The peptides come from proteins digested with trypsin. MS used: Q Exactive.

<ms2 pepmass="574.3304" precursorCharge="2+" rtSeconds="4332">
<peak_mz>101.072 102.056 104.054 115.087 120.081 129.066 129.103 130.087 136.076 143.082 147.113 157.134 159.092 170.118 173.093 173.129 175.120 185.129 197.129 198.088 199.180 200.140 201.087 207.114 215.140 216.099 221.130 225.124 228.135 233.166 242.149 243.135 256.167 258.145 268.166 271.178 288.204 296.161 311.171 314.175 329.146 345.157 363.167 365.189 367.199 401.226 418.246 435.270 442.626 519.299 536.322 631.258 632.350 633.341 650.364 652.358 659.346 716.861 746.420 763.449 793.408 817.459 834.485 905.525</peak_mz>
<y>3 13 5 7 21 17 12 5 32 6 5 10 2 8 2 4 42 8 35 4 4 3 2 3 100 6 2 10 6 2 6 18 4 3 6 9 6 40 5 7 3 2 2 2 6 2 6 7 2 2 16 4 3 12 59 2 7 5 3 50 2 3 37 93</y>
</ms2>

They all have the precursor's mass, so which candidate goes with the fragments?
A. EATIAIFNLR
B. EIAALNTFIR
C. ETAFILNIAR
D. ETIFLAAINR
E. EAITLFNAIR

B

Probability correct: 99%
Peak labels:
a1: 102.056
AA-CO internal: 115.087
immonium F: 120.081
AA internal: 143.082
IA-CO internal: 157.134
y1: 175.120
IA internal: 185.129
NT-H2O internal: 198.088
LN-CO internal: 200.140
a2: 215.140
NT internal: 216.099
b2-H2O: 225.124
LN internal: 228.135
b2: 243.135
IAA internal: 256.167
y2-NH3: 271.178
y2: 288.204
b3-H2O: 296.161
b3: 314.175
NTF-H2O internal: 345.157
NTF internal: 363.167
b4-H2O: 367.199
y3-NH3: 418.246
y3: 435.270
y4-NH3: 519.299
y4: 536.322
y5-H2O: 632.350
y5-NH3: 633.341
y5: 650.364
y6-NH3: 746.420
y6: 763.449
y7-NH3: 817.459
y7: 834.485
y8: 905.525